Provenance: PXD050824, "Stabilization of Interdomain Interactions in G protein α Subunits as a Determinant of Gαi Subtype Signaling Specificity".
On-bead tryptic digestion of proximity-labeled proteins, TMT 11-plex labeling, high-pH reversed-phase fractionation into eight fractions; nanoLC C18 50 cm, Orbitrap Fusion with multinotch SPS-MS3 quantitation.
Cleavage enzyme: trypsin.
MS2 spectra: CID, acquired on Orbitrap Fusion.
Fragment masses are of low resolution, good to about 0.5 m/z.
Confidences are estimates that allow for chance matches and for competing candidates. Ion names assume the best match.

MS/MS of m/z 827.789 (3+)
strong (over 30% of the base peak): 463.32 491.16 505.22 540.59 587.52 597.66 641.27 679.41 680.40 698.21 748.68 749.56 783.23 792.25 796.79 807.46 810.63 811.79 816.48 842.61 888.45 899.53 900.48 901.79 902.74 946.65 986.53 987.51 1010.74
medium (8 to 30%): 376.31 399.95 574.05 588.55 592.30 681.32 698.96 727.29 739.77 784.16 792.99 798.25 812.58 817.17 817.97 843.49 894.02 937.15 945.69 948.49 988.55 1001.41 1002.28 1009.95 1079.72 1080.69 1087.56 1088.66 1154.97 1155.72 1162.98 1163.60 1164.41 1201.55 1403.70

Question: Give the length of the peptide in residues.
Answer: Peptide length = 17 residues.

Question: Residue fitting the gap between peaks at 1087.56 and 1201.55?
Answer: Spacing 113.99 -> asparagine (N), residue mass 114.04.

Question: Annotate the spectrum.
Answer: y1 376.31 | y2 463.32 | y3 592.30 | y4 679.41 | y6 899.53 | y7 986.53 | y8 1087.56 | y9 1201.55 | b1 587.52 | b3^2+ 399.95 | b6 1079.72 | b6^2+ 540.59 | b7^2+ 597.66 | b8^2+ 641.27 | b9^2+ 698.21 | b10^2+ 748.68 | b11^2+ 792.25 | b14^2+ 945.69 | b15^2+ 1009.95 | y14^2+ or y5 842.61 | y6 isotope 900.48

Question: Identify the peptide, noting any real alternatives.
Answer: [TMT6plex]-K[TMT6plex]PNPLANSNTSGYSESK[TMT6plex]
How sure: high

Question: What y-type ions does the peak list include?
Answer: y1, y2, y3, y4, y6, y7, y8 and y9.

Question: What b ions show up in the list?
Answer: b1, b3, b6, b7, b8, b9, b10, b11, b14 and b15.

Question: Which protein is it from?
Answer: E3 ubiquitin-protein ligase TRIP12 (TRIP12, Q14669), residues 799 to 815.

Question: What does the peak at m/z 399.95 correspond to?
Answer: The peak at m/z 399.95 belongs to b3^2+, i.e. the first 3 residues (KPN), charge 2+.